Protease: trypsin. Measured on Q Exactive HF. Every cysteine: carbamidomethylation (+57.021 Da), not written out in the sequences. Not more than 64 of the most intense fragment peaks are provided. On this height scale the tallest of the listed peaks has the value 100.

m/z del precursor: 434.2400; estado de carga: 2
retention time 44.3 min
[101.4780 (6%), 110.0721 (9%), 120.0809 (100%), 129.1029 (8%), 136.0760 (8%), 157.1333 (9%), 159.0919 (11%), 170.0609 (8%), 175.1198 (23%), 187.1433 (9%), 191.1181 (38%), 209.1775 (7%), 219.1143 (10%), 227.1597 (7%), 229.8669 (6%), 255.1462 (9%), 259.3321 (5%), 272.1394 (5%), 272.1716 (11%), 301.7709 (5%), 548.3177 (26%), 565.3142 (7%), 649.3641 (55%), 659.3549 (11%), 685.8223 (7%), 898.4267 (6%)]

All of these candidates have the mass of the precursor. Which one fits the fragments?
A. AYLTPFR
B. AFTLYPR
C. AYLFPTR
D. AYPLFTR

Choice B, AFTLYPR. How many b and y ions match? 1 for A, 5 for B, 1 for C and 1 for D.

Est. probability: 0.98
Assignments: 175.1198: y1+, 272.1716: y2+, 548.3177: y4+, 649.3641: y5+, 219.1143: b2+, 255.1462: y2-NH3+, 191.1181: a2+, 120.0809: imm(F), 136.0760: imm(Y)